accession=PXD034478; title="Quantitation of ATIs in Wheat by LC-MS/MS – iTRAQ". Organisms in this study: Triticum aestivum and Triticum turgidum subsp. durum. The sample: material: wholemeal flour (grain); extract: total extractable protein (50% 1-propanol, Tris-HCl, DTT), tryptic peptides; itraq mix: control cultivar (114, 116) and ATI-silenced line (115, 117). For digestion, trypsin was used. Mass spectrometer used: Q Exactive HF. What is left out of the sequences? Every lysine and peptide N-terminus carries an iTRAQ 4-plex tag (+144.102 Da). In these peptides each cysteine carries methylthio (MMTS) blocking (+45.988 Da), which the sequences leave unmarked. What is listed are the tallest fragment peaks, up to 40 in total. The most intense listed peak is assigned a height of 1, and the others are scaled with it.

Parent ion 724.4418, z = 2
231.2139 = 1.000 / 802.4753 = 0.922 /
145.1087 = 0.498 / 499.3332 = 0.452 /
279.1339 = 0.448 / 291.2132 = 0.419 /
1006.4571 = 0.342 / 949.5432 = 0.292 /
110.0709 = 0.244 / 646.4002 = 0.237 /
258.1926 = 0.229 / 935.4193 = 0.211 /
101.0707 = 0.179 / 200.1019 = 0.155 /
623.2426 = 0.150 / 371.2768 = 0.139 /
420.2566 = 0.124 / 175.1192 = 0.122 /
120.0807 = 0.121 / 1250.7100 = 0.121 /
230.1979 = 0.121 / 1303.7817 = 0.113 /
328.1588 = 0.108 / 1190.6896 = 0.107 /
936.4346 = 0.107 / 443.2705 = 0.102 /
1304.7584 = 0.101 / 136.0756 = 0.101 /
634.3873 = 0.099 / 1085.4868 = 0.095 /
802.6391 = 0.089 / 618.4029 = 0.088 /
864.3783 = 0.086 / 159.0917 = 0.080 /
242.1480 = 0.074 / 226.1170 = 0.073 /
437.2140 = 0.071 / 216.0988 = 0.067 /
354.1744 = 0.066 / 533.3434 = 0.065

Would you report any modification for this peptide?
Modifications to report: none.

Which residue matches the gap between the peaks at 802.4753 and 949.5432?
Gap 147.0679: phenylalanine (F), residue mass 147.0684.

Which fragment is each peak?
802.4753 -> y(6); 145.1087 -> whole tag; 499.3332 -> b(3); 291.2132 -> y(1); 949.5432 -> y(7); 646.4002 -> b(4); 258.1926 -> b(1); 101.0707 -> immonium Q; 371.2768 -> b(2); 420.2566 -> y(2); 120.0807 -> immonium F; 230.1979 -> a(1); 1190.6896 -> y(9); 634.3873 -> y(4); 242.1480 -> int(LQ); 533.3434 -> y(3)

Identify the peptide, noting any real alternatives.
LLQFPATLEK 99%

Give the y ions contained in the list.
y1, y2, y3, y4, y6, y7 and y9.

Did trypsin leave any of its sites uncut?
The peptide contains none.